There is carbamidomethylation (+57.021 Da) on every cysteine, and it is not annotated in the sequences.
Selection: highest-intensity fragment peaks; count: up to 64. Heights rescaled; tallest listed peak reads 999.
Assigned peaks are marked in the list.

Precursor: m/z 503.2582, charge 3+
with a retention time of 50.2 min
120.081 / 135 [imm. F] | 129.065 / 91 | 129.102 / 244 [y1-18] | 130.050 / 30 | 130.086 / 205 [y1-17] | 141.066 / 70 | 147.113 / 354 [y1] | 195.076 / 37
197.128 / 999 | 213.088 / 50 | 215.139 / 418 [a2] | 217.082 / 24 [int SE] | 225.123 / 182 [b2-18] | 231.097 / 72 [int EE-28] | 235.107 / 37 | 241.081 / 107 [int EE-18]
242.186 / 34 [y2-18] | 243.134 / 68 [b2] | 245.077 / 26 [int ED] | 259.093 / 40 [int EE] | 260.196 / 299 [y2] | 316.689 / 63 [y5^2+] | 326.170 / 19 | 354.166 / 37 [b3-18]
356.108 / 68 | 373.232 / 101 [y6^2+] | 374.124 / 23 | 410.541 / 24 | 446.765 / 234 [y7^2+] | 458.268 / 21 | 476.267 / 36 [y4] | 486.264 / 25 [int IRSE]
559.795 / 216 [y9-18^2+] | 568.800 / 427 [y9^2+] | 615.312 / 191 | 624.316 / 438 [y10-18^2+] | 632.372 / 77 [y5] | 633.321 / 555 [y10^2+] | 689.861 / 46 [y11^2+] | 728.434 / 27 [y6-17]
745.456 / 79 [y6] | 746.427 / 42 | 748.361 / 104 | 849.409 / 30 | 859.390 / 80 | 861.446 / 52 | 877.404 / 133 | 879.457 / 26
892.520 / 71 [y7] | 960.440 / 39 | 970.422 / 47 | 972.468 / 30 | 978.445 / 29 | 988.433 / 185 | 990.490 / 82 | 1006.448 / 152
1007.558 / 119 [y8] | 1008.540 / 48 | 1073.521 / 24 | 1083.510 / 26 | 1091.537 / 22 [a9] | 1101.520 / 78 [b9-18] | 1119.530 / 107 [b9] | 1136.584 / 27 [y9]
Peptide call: ELEEDFIRSELK
Estimated confidence: 0.99
Runners-up: none
Intensity explained: 64%; Cleavages seen: 11 of 11; Protein: Coactosin-like protein (Cotl1, Q9CQI6); Neutral mass: 1506.753 Da; Residues whose order the peaks leave open: none

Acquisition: Species in the dataset: Homo sapiens and Mus musculus. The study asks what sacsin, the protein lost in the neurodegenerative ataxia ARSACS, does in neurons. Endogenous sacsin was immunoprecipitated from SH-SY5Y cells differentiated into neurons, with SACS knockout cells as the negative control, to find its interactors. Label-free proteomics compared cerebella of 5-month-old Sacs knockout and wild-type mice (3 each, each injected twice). Experimental condition: strain: C57BL/6; material: cerebellum; genotype: Sacs knockout; extract: whole tissue lysate (8 M urea); method: Orbitrap Exploris 480. Digest: trypsin. The method of fragmentation was HCD.